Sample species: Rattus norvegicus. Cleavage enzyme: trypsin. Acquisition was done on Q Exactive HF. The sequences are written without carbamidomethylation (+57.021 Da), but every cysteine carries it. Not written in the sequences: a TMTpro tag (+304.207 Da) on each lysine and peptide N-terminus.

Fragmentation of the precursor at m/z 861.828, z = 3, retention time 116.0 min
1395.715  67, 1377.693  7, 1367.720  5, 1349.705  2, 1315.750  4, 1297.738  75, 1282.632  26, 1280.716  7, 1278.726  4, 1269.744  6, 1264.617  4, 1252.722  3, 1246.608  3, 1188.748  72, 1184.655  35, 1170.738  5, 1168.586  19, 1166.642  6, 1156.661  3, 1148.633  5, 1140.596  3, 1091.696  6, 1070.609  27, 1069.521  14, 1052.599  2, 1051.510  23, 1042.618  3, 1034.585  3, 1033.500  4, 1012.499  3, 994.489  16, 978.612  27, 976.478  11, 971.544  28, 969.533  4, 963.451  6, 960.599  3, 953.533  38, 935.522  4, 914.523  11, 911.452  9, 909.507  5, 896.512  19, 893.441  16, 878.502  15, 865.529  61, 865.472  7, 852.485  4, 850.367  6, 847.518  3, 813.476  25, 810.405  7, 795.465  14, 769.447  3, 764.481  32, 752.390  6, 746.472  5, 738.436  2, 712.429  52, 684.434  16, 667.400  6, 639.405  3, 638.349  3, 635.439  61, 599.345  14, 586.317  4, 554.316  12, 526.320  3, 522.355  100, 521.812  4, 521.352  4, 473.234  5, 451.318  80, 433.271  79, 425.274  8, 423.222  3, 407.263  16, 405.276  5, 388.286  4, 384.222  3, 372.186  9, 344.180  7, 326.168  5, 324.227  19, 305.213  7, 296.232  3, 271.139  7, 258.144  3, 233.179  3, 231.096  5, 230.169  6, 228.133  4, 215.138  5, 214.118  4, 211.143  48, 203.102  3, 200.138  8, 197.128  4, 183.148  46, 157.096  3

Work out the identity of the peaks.
* 451.318 = y_1+ +K
* 522.355 = y_2+ +A
* 635.439 = y_3+ +L
* 764.481 = y_4+ +E
* 865.529 = y_5+ +T
* 978.612 = y_6+ +I
* 1091.696 = y_7+ +I
* 1188.748 = y_8+ +P
* 433.271 = b_1+ +Q
* 810.405 = b_4+ +PS[Phospho]I
* 911.452 = b_5+ +T
* 1012.499 = b_6+ +T
* 1069.521 = b_7+ +G
* 1168.586 = b_8+ +V
* 1282.632 = b_9+ +N
* 1395.715 = b_10+ +I
* 746.472 = y_4-H2O+
* 847.518 = y_5-H2O+
* 960.599 = y_6-H2O+
* 1170.738 = y_8-H2O+
* 599.345 = b_3-H3PO4+
* 712.429 = b_4-H3PO4+
* 813.476 = b_5-H3PO4+
* 893.441 = b_5-H2O+
* 914.523 = b_6-H3PO4+
* 994.489 = b_6-H2O+
* 971.544 = b_7-H3PO4+
* 1051.510 = b_7-H2O+
* 1070.609 = b_8-H3PO4+
* 1184.655 = b_9-H3PO4+
* 1264.617 = b_9-H2O+
* 1297.738 = b_10-H3PO4+
* 1377.693 = b_10-H2O+
* 405.276 = a_1+
* 1140.596 = a_8+
* 1367.720 = a_10+
* 157.096 = GV internal
* 183.148 = IP-CO internal
* 197.128 = IT-H2O internal
* 200.138 = NI-CO internal
* 203.102 = TT internal
* 211.143 = IP internal
* 214.118 = VN internal
* 215.138 = IT internal
* 228.133 = NI internal
* 231.096 = TE internal
* 258.144 = TGV internal
* 271.139 = GVN internal
* 324.227 = IPI internal
* 326.168 = ITE-H2O internal
* 344.180 = ITE internal
* 372.186 = TGVN internal
* 384.222 = GVNI internal
* 425.274 = PIIT internal
* 554.316 = PIITE internal
* 667.400 = PIITEL internal
* 305.213 = whole tag

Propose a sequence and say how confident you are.
1. QPS[Phospho]ITTGVNIPIITELAK: confident

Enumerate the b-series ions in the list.
b1, b4, b5, b6, b7, b8, b9 and b10.

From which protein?
Calcium-activated potassium channel subunit alpha-1 (Kcnma1, Q62976), residues 937 to 954.

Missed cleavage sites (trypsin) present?
No site was missed.

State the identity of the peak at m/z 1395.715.
You are looking at b_10+ at m/z 1395.715, which corresponds to the first 10 residues (QPSITTGVNI), charge 1+.